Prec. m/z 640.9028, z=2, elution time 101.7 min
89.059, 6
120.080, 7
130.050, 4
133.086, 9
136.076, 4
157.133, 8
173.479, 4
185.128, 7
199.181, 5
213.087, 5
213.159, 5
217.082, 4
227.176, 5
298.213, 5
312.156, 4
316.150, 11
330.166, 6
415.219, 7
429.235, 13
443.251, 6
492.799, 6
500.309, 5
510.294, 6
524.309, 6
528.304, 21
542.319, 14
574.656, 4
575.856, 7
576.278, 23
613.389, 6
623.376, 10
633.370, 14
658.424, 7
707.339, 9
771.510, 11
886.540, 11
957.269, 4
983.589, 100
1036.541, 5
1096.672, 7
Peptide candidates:
* ALLPDLSGRLLI 0.90
Chemical formula: C59H105N15O16 | Explained intensity: 48% | Backbone bonds with an ion: 5 of 11 | Taxon: Homo sapiens | Residues whose order the peaks leave open: A1-L2, S7-I12
Peaks accounted for: 658.424: y6; 771.510: y7; 886.540: y8; 983.589: y9; 1096.672: y10; 185.128: b2; 298.213: b3; 510.294: b5; 623.376: b6; 227.176: y2-H2O; 157.133: a2; 213.087: PD internal; 316.150: DLS internal

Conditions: The sample was taken from Homo sapiens. Conditions of this sample: run type: fraction series; strain: SK-N-MC expressing HLA-A*02:01; material: cells; health: Ewing sarcoma; treatment: untreated; extract: HLA class I peptides (bb7.2 immunoprecipitation); fraction: 7. Digestion protocol: none (no protease). MS/MS acquired on Orbitrap Fusion.